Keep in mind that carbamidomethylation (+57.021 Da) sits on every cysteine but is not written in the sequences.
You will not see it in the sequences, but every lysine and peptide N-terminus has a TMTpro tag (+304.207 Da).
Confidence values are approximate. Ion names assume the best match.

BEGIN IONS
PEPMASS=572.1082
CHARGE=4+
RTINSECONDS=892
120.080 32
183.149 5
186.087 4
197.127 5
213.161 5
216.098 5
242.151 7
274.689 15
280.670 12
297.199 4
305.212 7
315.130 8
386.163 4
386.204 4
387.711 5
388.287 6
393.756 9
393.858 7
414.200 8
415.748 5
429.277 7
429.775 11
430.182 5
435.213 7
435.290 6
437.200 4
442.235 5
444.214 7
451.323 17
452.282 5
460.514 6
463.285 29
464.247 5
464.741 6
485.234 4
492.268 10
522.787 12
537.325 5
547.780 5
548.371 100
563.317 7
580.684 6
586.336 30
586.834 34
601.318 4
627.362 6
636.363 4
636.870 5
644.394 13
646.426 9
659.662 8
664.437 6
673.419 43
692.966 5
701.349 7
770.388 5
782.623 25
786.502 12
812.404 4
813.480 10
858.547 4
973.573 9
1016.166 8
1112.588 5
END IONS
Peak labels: y1 451.323 | y2 548.371 | y2(2+) 274.689 | b2 463.285 | b4 673.419 | b5 786.502 | a2 435.290 | int ADQ 315.130 | int ADQA 386.163 | int DQAV 414.200 | int QLLP 452.282 | intact tag 305.212
Possible peptides:
- SAPLIADQAVLQLLPK - 90%
Modifications: only the fixed ones
Formula: C93[13C]14H183N21[15N]4O28
Monoisotopic mass: 2284.4015 Da
Organism: Homo sapiens
Stretches of unproven order: S1-A2, P3-L4, A6-L14

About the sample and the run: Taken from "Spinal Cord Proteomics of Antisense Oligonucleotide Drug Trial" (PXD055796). Sample from Homo sapiens. enzyme=trypsin. Measured on Orbitrap Astral (HCD).